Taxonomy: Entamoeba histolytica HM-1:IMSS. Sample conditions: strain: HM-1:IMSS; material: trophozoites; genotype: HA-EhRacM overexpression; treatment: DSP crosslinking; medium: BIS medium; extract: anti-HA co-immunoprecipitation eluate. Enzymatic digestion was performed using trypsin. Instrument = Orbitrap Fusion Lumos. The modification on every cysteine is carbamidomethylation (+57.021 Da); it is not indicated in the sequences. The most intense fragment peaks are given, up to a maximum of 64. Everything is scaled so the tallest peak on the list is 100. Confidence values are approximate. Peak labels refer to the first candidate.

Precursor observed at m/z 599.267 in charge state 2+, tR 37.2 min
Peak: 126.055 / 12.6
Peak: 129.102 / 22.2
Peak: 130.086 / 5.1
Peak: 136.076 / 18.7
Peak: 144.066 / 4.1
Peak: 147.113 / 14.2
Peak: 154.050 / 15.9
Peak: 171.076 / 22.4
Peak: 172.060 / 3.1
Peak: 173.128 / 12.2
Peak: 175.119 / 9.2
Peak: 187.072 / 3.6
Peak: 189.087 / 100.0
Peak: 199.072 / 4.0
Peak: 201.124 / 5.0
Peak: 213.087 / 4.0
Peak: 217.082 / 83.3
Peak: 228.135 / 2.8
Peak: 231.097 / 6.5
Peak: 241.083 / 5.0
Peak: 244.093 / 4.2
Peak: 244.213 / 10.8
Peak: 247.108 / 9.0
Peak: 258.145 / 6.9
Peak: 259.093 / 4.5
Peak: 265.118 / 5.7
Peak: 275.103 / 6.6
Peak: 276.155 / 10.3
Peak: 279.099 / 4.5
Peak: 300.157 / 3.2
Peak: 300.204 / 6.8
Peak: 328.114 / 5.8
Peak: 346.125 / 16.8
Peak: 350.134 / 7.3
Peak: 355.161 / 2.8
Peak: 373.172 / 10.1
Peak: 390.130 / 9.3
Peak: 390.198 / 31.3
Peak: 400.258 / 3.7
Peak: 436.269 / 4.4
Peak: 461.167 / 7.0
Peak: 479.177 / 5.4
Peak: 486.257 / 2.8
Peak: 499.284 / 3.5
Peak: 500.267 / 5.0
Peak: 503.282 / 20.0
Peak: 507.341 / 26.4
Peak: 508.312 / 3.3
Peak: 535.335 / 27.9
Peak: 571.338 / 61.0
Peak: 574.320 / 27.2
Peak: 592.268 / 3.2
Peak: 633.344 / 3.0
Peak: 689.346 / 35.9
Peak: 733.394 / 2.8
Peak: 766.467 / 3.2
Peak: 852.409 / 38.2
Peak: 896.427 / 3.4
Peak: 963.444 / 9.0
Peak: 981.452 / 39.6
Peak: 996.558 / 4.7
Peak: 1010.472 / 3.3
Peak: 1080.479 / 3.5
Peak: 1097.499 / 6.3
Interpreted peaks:
147.113 → y1
276.155 → y2
390.198 → y3
503.282 → y4
574.320 → y5
689.346 → y6
852.409 → y7
981.452 → y8
217.082 → b2
346.125 → b3
129.102 → y1-H2O
130.086 → y1-NH3
258.145 → y2-H2O
373.172 → y3-NH3
486.257 → y4-NH3
963.444 → y8-H2O
199.072 → b2-H2O
328.114 → b3-H2O
189.087 → a2
187.072 → internal-DA
228.135 → internal-LN
231.097 → internal-EE-CO
241.083 → internal-EE-H2O
244.093 → internal-NE
259.093 → internal-EE
279.099 → internal-YD
300.157 → internal-DAL
350.134 → internal-YDA
479.177 → internal-EYDA
136.076 → Imm-Y
Leading candidate: SEEYDALNEK (high, 99%)
Matched intensity: 64%; Cleavages seen: 8 of 9; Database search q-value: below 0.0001; Protein's organism: Entamoeba histolytica; Neutral mass: 1196.519 Da